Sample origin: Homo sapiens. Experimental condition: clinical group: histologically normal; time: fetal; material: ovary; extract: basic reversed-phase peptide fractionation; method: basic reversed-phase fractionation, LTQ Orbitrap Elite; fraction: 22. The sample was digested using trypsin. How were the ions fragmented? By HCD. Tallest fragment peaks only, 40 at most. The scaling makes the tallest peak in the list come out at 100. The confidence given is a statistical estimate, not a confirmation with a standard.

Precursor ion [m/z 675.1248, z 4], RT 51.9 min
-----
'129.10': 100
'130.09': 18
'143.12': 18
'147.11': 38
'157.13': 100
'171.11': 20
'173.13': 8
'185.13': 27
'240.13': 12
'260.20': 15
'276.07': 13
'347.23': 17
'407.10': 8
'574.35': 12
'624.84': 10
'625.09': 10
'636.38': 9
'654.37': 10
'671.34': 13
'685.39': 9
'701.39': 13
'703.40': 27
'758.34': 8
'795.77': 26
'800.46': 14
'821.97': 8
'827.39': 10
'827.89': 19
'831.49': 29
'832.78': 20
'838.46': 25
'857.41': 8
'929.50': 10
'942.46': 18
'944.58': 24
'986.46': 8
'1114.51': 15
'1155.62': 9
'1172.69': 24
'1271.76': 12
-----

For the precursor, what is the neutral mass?
That works out to 2696.470 Da: (m/z − 1.00728) × 4.

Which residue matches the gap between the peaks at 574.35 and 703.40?
The spacing of 129.05 matches glutamate (E), whose residue mass is 129.04.

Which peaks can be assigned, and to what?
[(147.11, "y1"), (260.20, "y2"), (347.23, "y3"), (574.35, "y5"), (703.40, "y6"), (831.49, "y7"), (944.58, "y8"), (1172.69, "y10"), (1271.76, "y11"), (636.38, "y11 2+"), (821.97, "y14 2+"), (795.77, "y20 3+"), (838.46, "y21 3+"), (185.13, "b2"), (942.46, "b8"), (129.10, "y1-H2O"), (130.09, "y1-NH3"), (685.39, "y6-H2O"), (157.13, "a2")]

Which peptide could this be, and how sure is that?
ALQTERNELNEKVEVLKEQVSIK
Estimated probability: 99%

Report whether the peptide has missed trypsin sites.
After R6, K12 and K17; 3 in total.

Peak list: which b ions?
b2 and b8.